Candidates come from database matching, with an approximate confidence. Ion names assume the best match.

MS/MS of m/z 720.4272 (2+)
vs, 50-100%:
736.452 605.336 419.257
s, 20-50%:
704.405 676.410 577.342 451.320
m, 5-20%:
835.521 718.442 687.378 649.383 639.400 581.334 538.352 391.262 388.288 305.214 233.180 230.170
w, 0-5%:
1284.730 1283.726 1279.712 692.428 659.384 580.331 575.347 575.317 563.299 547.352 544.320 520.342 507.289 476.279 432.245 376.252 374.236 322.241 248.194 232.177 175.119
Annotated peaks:
  305.214 cleaved tag
  391.262 a1
  419.257 b1
  451.320 y1
  520.342 y2-H2O
  538.352 y2
  577.342 a2
  605.336 b2
  639.400 y3
  676.410 a3
  687.378 b3-NH3
  704.405 b3
  718.442 y4-H2O
  736.452 y4
  835.521 y5
Best candidate: [+304.2071]-NWVPTSK[+304.2071]
Match confidence: 99%
PTMs: a TMTpro tag on the N-terminus and a TMTpro tag on K7 | Elemental formula: C54[13C]14H108N12[15N]4O17 | Source protein: Homer protein homolog 1 (Homer1, Q9Z214) | Precursor neutral mass: 1438.840 Da

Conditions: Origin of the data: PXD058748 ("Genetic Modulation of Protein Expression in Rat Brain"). Sample: Rattus norvegicus. Sample conditions: material: whole brain. Digested with trypsin. Note that the data were acquired on Orbitrap Fusion with HCD fragmentation.